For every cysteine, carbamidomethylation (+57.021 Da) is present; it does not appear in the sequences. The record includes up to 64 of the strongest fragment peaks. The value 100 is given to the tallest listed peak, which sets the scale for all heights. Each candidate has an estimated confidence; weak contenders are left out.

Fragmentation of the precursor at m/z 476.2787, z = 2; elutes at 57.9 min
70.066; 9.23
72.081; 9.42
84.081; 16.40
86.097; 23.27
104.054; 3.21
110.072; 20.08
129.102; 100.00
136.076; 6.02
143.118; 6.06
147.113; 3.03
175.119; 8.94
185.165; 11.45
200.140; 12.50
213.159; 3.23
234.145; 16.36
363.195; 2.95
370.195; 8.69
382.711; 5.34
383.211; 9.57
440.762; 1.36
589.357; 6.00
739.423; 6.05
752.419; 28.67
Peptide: AKYLLESK
Posterior probability: 99%
Also possible: none close
Mods: none; Calculated monoisotopic mass: 950.5437 Da; Precursor error: -0.9 ppm; Backbone bonds with an ion: 5 of 7; Protein match: Glutaredoxin (grxC, Q88CX6); Position in protein: 18-25; Order taken from the database: L4-E6
Explained peaks: [(147.113, "y(1)+"), (234.145, "y(2)+"), (589.357, "y(5)+"), (752.419, "y(6)+"), (440.762, "y(7)++"), (200.140, "b(2)+"), (129.102, "y(1)-H2O+"), (84.081, "imm(K-NH3)"), (86.097, "imm(L/I)"), (136.076, "imm(Y)")]

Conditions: Sample organism: Pseudomonas putida KT2440. Recorded for this sample: strain: PaW85 (KT2440 isogenic); material: whole cells; genotype: wild type; medium: M9 glucose + casamino acids; time: mid-log phase. Digestion: trypsin. Spectra were acquired on LTQ Orbitrap XL.